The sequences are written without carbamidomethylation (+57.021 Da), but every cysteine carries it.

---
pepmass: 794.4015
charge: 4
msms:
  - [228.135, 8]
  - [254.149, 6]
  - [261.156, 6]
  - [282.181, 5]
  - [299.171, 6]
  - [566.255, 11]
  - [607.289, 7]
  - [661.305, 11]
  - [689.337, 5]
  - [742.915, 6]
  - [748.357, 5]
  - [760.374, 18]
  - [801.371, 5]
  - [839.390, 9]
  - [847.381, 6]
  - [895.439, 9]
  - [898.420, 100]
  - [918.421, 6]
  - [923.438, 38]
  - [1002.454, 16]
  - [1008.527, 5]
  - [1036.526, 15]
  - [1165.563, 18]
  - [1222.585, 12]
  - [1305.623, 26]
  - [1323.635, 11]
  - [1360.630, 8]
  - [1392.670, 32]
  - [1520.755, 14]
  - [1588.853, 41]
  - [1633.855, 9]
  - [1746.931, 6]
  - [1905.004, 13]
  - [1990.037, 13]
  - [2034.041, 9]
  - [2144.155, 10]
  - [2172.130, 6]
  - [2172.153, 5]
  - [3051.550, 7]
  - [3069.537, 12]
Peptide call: unidentified

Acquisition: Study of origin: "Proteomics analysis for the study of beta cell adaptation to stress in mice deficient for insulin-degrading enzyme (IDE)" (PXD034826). The specimen is from Mus musculus. Conditions of this sample: strain: NOD; material: pancreatic islets. The digesting enzyme was trypsin. Instrument: timsTOF. The peak lists were processed by MaxQuant, which moves fragments of known charge to their 1+ m/z.